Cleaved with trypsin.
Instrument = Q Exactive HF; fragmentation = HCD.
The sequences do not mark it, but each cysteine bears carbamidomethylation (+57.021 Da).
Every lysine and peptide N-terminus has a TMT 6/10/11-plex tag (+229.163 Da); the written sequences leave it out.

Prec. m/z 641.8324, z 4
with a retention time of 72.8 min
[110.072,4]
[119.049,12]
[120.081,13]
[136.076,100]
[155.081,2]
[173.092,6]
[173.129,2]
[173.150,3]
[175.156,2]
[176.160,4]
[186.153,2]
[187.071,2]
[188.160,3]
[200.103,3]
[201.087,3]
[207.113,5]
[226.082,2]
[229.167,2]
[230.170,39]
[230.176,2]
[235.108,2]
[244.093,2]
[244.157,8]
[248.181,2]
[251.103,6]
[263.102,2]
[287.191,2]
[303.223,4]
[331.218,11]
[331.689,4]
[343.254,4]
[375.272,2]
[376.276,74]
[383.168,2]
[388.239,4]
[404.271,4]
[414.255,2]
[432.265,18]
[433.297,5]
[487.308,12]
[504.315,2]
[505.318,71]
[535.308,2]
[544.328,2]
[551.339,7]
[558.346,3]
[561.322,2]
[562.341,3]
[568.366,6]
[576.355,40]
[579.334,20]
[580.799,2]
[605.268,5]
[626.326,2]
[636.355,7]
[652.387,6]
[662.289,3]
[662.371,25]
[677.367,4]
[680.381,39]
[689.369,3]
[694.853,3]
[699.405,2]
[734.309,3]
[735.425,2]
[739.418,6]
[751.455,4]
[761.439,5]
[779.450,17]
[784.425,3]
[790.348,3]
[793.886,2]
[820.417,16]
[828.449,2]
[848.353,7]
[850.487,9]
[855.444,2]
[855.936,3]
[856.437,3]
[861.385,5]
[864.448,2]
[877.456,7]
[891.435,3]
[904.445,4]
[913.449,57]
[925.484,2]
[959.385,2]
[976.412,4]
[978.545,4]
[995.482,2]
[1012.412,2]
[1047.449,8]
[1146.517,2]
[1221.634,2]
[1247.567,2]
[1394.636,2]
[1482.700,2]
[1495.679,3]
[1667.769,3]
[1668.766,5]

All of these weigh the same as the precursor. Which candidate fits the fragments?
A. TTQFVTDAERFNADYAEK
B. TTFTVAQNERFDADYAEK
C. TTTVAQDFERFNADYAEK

It is B, TTFTVAQNERFDADYAEK. Matched b and y ion counts: 10 for A, 18 for B and 10 for C.

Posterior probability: 99%
Matched peaks: imm(F) 120.081; imm(Y) 136.076; int(AE-CO) 173.092; int(DA) 187.071; int(AQ) 200.103; int(AE) 201.087; int(YA-CO) 207.113; int(NE-H2O) 226.082; cleaved tag 230.170; int(YA) 235.108; int(NE) 244.093; y2-H2O 2+ 244.157; int(FD) 263.102; a1 303.223; b1 331.218; y1 376.276; a2 404.271; b2-H2O 414.255; b2 432.265; y2-H2O 487.308; y2 505.318; a3 551.339; y3-H2O 558.346; b3-H2O 561.322; y3 576.355; b3 579.334; a4 652.387; b4-H2O 662.371; b4 680.381; b10 2+ 689.369; y4 739.418; a5 751.455; b5-H2O 761.439; b5 779.450; y11 2+ 793.886; b12 2+ 820.417; b6 850.487; precursor 3+ 855.444; b13 2+ 855.936; b13 2+ isotope 856.437; b14-H2O 2+ 904.445; b14 2+ 913.449; y6 925.484; b7 978.545; b9 1221.634